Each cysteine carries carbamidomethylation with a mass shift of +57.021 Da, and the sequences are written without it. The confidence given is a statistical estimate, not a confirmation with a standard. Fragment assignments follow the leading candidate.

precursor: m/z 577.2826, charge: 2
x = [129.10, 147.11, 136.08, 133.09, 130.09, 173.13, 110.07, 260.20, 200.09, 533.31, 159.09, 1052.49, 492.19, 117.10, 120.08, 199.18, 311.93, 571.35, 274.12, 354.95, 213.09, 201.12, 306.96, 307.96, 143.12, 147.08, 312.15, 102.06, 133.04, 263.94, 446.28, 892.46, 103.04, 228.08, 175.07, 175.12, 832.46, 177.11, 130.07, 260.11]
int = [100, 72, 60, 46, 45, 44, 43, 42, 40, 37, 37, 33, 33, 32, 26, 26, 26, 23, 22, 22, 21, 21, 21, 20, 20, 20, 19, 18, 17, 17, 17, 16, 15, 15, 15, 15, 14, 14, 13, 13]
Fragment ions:
y1-H2O	129.10
y1	147.11
y1-NH3	130.09
y2	260.20
a2	147.08
imm. E	102.06
imm. C(cam)	133.04
y7	892.46
b2	175.07
Best match: SSSMEICVIK
Estimated probability: 0.90
Chemical formula: C47H84N12O17S2; Calculated monoisotopic mass: 1152.5519 Da; Error: -1.1 ppm; Intensity explained: 30%; Bond coverage: 4 of 9; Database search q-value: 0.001; From protein: Protocadherin-19 (Pcdh19, Q80TF3); Position in protein: 107-116; Species: Mus musculus; Neutral mass: 1152.551 Da; Order taken from the database: M4-V8

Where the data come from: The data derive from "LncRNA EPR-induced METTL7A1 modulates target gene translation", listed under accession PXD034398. Source organism: Mus musculus. Anti-FLAG immunoaffinity purification from lysates of NMuMG cells stably expressing FLAG-METTL7A1 or empty vector; proteins analysed by LC-MS/MS on a Q Exactive. The proteins were cleaved with trypsin. Acquired on Q Exactive.